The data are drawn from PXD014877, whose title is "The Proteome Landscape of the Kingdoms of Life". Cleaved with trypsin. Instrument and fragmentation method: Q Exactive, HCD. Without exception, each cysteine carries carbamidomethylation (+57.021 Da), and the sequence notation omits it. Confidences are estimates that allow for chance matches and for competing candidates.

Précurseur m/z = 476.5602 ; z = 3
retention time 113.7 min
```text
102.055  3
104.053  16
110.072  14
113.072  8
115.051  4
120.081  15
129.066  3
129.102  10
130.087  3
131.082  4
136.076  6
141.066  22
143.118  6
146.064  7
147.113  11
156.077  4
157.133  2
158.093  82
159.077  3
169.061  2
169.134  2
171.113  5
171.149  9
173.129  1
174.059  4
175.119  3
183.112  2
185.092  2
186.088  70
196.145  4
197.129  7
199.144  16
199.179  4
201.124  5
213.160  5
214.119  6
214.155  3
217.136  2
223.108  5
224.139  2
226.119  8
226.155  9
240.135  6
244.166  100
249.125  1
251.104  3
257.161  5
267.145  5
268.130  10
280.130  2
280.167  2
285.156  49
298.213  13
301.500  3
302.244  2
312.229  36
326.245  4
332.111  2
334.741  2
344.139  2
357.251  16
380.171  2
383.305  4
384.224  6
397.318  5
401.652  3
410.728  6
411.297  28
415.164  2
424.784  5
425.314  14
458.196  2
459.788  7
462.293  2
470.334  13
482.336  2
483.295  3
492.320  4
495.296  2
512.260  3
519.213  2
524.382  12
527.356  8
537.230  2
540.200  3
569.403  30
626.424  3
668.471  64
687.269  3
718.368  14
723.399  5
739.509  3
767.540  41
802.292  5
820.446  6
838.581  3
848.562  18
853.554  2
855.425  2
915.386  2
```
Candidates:
1. QIISALDFCHSH (prob. 70%)
Precursor neutral mass: 1426.659 Da
Annotated peaks: 110.072 is H immonium, 120.081 is F immonium, 156.077 is y(1), 214.155 is a(2), 224.139 is b(2)-H2O, 344.139 is y(5) 2+, 380.171 is y(3), 401.652 is y(6) 2+, 458.196 is y(7) 2+, 495.296 is b(5)-H2O, 537.230 is y(9) 2+, 540.200 is y(4), 687.269 is y(5), 723.399 is b(7)-H2O, 802.292 is y(6), 915.386 is y(7)